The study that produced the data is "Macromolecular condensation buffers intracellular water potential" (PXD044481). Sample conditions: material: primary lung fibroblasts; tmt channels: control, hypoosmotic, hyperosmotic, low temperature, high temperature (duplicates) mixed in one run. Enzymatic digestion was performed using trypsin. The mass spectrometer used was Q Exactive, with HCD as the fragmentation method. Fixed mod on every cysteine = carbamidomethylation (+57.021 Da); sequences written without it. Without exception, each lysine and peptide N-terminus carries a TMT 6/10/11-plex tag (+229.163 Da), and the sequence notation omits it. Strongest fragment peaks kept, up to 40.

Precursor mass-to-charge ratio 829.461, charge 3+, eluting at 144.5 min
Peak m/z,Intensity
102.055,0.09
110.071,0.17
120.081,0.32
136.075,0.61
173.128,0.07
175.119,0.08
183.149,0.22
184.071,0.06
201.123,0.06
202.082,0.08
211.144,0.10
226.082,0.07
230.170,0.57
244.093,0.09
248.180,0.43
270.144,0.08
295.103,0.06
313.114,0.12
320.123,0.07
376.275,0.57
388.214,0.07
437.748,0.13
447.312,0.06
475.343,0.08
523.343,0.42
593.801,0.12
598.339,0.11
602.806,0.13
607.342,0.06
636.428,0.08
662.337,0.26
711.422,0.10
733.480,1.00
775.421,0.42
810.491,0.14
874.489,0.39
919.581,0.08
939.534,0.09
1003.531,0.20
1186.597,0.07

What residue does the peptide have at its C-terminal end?
The residue is lysine (K).

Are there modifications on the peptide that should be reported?
Yep: oxidation on M1.

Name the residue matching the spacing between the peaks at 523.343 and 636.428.
The peaks are 113.085 apart, matching leucine or isoleucine (L/I) with residue mass 113.084.

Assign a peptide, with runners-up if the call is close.
  M(ox)VADLVENSYSISVPIFK, 0.99

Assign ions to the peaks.
102.055	E immonium
120.081	F immonium
136.075	Y immonium
173.128	internal-SI-CO
183.149	internal-PI-CO
184.071	internal-NS-H2O
201.123	internal-SI
202.082	internal-NS
211.144	internal-PI
226.082	internal-EN-H2O
230.170	tag ion
244.093	internal-EN
376.275	y1
523.343	y2
598.339	b4-CH4SO
636.428	y3
662.337	b4
711.422	b5-CH4SO
733.480	y4
775.421	b5
810.491	b6-CH4SO
874.489	b6
919.581	y6
939.534	b7-CH4SO
1003.531	b7
1186.597	b9-H2O

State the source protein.
Vigilin (Hdlbp, Q8VDJ3), residues 573 to 590.

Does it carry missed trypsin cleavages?
Zero missed sites.

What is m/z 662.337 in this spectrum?
The ion b4 gives the peak at m/z 662.337; it corresponds to the first 4 residues (MVAD), charge 1+.

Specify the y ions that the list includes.
y1, y2, y3, y4 and y6.